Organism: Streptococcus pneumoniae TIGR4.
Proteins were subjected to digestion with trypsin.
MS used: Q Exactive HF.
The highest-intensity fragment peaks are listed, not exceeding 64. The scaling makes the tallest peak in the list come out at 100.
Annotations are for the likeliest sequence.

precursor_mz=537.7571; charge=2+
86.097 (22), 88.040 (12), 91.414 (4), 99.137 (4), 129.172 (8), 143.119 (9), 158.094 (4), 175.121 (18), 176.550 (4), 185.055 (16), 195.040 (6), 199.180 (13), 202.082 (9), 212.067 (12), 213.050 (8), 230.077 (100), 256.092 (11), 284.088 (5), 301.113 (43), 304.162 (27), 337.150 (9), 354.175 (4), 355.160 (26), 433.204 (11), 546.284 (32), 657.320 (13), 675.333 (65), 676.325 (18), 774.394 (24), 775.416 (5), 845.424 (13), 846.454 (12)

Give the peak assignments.
y1 +R (175.121), y2 +E (304.162), y3 +E (433.204), y4 +L (546.284), y5 +E (675.333), y6 +V (774.394), y7 +A (845.424), b2 +DN (230.077), b3 +A (301.113), y1-17 (158.094), y5-18 (657.320), b2-18 (212.067), b2-17 (213.050), b3-17 (284.088), a1 (88.040), a2 (202.082), imm L/I (86.097)

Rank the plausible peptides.
  DNAVELEER (high)

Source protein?
Small ribosomal subunit protein uS5 (rpsE, P66581), residues 5 to 13.